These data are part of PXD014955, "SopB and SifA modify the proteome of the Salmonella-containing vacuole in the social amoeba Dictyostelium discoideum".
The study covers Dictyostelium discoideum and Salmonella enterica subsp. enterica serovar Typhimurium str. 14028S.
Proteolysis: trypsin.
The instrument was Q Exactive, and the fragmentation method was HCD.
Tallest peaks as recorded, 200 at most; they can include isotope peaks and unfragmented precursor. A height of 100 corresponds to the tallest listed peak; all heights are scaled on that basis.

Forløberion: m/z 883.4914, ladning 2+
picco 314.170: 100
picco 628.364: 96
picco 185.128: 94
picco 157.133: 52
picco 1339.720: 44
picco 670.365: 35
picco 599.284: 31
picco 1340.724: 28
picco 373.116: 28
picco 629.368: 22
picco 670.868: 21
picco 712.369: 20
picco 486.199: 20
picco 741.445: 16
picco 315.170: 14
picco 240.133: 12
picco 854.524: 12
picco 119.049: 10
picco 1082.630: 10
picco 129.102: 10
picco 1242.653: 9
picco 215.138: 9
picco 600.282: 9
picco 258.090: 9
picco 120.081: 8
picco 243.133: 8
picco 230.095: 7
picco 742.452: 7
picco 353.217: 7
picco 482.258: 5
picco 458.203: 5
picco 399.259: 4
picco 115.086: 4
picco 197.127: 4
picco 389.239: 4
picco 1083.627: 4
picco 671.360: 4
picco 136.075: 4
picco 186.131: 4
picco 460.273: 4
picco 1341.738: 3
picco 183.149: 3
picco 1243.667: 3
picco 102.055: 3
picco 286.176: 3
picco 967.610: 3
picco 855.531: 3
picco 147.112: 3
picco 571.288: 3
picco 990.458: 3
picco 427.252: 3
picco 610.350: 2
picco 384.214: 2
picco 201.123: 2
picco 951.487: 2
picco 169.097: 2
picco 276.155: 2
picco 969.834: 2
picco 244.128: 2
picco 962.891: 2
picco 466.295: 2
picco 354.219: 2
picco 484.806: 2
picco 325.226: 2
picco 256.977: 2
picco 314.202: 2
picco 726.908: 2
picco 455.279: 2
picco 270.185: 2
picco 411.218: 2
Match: ALEIPC[+57.0215]DILIPAALEK
Match confidence: secure, 99%
Modifications: carbamidomethylation on C6; Monoisotopic mass: 1764.9696 Da; Mass error: -0.7 ppm; Cleavages seen: 13 of 15; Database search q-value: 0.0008; Protein match: Glutamate dehydrogenase, mitochondrial (gluD, Q54KB7); Residues: 327-342; Organism: Dictyostelium discoideum; Measured neutral mass: 1764.968 Da; Residues whose order the peaks leave open: A1-L2, P11-A12
Annotation: 147.112 is y1, 276.155 is y2, 389.239 is y3, 460.273 is y4, 628.364 is y6, 741.445 is y7, 854.524 is y8, 967.610 is y9, 1082.630 is y10, 1242.653 is y11, 1339.720 is y12, 670.365 is y12++, 726.908 is y13++, 185.128 is b2, 314.170 is b3, 427.252 is b4, 129.102 is y1-H2O, 610.350 is y6-H2O, 157.133 is a2, 286.176 is a3, 399.259 is a4, 169.097 is internal PA, 215.138 is internal LE-CO, 230.095 is internal PC[+57.0215]-CO, 240.133 is internal PAA, 243.133 is internal LE, 258.090 is internal PC[+57.0215], 353.217 is internal IPAA, 373.116 is internal PC[+57.0215]D, 482.258 is internal PAALE, 486.199 is internal IPC[+57.0215]D, 599.284 is internal PC[+57.0215]DIL, 712.369 is internal PC[+57.0215]DILI, 102.055 is immonium E, 186.131 is b2 13C, 315.170 is b3 13C, 354.219 is internal IPAA 13C, 600.282 is internal PC[+57.0215]DIL 13C, 629.368 is y6 13C, 670.868 is y12++ 13C, 742.452 is y7 13C, 855.531 is y8 13C, 1083.627 is y10 13C, 1243.667 is y11 13C, 1340.724 is y12 13C, 1341.738 is y12 13C2